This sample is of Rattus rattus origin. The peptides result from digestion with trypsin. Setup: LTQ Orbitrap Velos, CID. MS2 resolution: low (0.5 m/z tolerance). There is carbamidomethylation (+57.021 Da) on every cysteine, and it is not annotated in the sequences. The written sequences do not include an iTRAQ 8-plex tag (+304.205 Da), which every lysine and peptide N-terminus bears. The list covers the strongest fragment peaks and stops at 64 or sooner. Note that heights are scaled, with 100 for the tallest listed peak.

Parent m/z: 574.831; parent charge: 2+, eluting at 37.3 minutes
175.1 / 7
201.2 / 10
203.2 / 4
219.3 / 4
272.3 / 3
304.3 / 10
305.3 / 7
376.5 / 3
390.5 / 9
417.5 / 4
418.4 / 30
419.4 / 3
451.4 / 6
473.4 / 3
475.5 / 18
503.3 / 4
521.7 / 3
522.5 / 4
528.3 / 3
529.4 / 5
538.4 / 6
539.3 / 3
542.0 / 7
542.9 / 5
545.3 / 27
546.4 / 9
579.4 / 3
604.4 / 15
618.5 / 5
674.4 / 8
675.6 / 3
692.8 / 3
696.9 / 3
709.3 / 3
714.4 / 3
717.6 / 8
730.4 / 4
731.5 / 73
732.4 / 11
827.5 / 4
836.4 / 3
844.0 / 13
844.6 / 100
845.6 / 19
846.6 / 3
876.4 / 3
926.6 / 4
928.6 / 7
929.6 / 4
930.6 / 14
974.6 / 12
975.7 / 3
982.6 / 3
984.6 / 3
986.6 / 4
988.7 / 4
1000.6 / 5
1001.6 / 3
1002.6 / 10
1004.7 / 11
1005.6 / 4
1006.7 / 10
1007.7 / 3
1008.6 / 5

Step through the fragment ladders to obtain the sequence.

The precursor's neutral mass is 1147.647 Da, given m/z 574.831 and charge 2+.

y ladder (C-terminus first), start = water + proton (19.018):
y2 304.3: +285.3 = perhaps E + R, or V + W (order unknown)
y4 545.3: +241.0 = perhaps L/I + Q (order unknown)
y5 674.4: +129.1 = E
y6 731.5: +57.1 = G
Taking the last y ion from MH+ leaves 417.2 = L/I with the terminal +304.21

The b series goes from the N-terminus, and its starting value is a proton (1.007):
b1 418.4: +417.4 = L/I with the terminal +304.21
b2 475.5: +57.1 = G
b3 604.4: +128.9 = E
b4 717.6: +113.2 = L/I
b5 845.6: +128.0 = Q
b6 974.6: +129.0 = E
Last b ion to MH+ minus water: 156.0 = R

Matched to LGELQER, 1147.650 Da calc. Caveat: nothing in these steps tells L from I.

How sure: 95%
Interpreted peaks:
304.3	y2
390.5	a1
418.4	b1
419.4	b1 13C
475.5	b2
528.3	y4-NH3
545.3	y4
546.4	y4 13C
604.4	b3
674.4	y5
675.6	y5 13C
714.4	y6-NH3
717.6	b4
731.5	y6
732.4	y6 13C
827.5	b5-H2O
845.6	b5
846.6	b5 13C
974.6	b6
975.7	b6 13C